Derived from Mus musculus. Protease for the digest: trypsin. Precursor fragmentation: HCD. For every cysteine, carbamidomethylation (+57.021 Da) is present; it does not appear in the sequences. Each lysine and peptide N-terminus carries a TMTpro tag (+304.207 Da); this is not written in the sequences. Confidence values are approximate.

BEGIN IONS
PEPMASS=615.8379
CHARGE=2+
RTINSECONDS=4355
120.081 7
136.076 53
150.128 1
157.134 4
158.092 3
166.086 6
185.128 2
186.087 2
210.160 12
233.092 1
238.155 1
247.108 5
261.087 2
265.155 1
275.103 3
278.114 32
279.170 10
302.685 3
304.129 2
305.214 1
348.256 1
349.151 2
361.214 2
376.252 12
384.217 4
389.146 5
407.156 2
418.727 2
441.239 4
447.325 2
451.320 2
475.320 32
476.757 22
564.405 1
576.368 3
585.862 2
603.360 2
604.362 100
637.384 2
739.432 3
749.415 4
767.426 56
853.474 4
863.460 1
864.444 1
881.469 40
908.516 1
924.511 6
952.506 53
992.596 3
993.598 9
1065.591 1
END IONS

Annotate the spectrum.
imm(F) 120.081
imm(Y) 136.076
int AL-CO 157.134
int NA-CO 158.092
y1 166.086
int AL 185.128
int NA 186.087
int YN 278.114
y2 279.170
intact tag 305.214
a1 348.256
int YNA 349.151
b1 376.252
int EYN-H2O 389.146
int EYN 407.156
a2 447.325
b2 475.320
a3 576.368
b3 604.362
a4 739.432
b4-H2O 749.415
b4 767.426
a5 853.474
b5-H2O 863.460
b5-NH3 864.444
b5 881.469
a6 924.511
b6 952.506
b7 1065.591

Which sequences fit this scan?
AVEYNALF - 99%

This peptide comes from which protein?
AP-1 complex subunit gamma-1 (Ap1g1, P22892), residues 563 to 570.

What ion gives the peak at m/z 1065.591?
m/z 1065.591 is b7: the first 7 residues (AVEYNAL), charge 1+.

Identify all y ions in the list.
y1 and y2.

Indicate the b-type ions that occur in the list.
b1, b2, b3, b4, b5, b6 and b7.